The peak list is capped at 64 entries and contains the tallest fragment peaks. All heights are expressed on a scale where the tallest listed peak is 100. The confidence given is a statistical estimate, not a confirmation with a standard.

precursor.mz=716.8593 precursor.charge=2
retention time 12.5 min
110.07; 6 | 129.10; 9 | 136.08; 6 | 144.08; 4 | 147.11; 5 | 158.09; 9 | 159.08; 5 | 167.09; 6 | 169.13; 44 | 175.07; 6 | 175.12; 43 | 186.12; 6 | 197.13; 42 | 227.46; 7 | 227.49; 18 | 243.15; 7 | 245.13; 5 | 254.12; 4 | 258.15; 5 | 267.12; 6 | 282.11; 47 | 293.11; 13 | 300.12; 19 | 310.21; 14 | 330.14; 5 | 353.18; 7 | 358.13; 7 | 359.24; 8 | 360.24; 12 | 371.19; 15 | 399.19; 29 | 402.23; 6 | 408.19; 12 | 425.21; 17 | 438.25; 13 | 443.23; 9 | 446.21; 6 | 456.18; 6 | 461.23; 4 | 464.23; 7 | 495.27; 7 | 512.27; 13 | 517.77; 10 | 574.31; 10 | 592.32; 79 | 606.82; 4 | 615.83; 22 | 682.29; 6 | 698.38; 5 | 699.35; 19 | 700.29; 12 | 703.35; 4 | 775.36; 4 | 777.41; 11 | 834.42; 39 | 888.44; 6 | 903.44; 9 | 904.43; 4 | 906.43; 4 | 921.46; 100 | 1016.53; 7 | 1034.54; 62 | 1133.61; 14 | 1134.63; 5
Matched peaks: y1 at 147.11 | y3 at 438.25 | y4 at 495.27 | y5 at 592.32 | y7 at 777.41 | y8 at 834.42 | y9 at 921.46 | y9^2 at 461.23 | y10 at 1034.54 | y10^2 at 517.77 | y11 at 1133.61 | y12^2 at 615.83 | b3 at 300.12 | b4 at 399.19 | b5 at 512.27 | y1-H2O at 129.10 | y6-NH3 at 703.35 | y9-H2O at 903.44 | y9-NH3 at 904.43 | y10-H2O at 1016.53 | y12-H2O^2 at 606.82 | b3-H2O at 282.11 | a2 at 175.07 | a4 at 371.19 | int PV-CO at 169.13 | int PV at 197.13 | int LSG at 258.15 | int PVL at 310.21 | int SGGQ at 330.14 | int PGPH(+57.02) at 446.21 | immonium H at 110.07
ID: DSPVLSGGQPGPH(+57.02)K - likely

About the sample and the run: The protease used was trypsin. Instrument: Q Exactive HF (fragmentation by HCD).